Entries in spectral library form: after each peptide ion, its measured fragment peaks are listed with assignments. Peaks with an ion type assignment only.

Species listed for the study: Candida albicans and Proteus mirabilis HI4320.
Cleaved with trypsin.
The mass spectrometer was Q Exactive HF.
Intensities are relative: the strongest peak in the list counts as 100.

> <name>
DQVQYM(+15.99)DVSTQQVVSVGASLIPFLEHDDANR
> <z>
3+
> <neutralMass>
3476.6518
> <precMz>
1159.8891
120.081   7 = imm F
129.065   4 = GA internal
136.076   5 = imm Y
175.119   12 = y1
216.098   7 = a2
217.133   7 = PF-CO internal
226.082   5 = b2-H2O
227.067   10 = b2-NH3
228.134   15 = QV internal
244.093   100 = b2
245.129   7 = PF internal
257.125   7 = QQ internal
292.128   5 = QY internal
315.167   4 = a3
325.152   6 = b3-H2O
343.161   27 = b3
358.173   5 = TQQ internal
360.197   29 = y3
362.136   7 = M(+15.99)DV internal
426.133   11 = YM(+15.99)D internal
439.168   4 = QYM(+15.99) internal
445.205   9 = STQQ internal
471.222   8 = b4
475.226   22 = y4
487.256   4 = PFLE internal
590.254   7 = y5
607.283   6 = y10^2
634.287   8 = b5
727.312   17 = y6
856.355   10 = y7
969.433   10 = y8
1196.533   6 = y10-NH3
1213.560   78 = y10
1326.629   9 = y11
1526.762   5 = y13
1597.798   5 = y14
1654.813   15 = y15
Reliability: 99%

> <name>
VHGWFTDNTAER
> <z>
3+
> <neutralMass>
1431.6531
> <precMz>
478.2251
120.081   87 = imm F
145.098   9 = TA-CO internal
155.081   6 = TA-H2O internal
158.093   19 = y1-NH3
173.093   13 = TA internal
175.119   81 = y1
195.088   25 = HG internal
201.087   8 = AE internal
209.140   24 = a2
217.083   9 = TD internal
237.135   100 = b2
244.110   31 = GW internal
287.137   9 = y2-NH3
294.156   64 = b3
304.161   39 = y2
358.174   10 = y3-NH3
375.199   59 = y3
381.167   8 = HGW internal
452.241   25 = a4
476.248   35 = y4
480.238   18 = b4
528.234   11 = HGWF internal
572.279   17 = y5-H2O
573.263   32 = y5-NH3
590.291   35 = y5
599.308   9 = a5
627.309   13 = b5
688.294   20 = y6-NH3
705.315   21 = y6
Reliability: 99%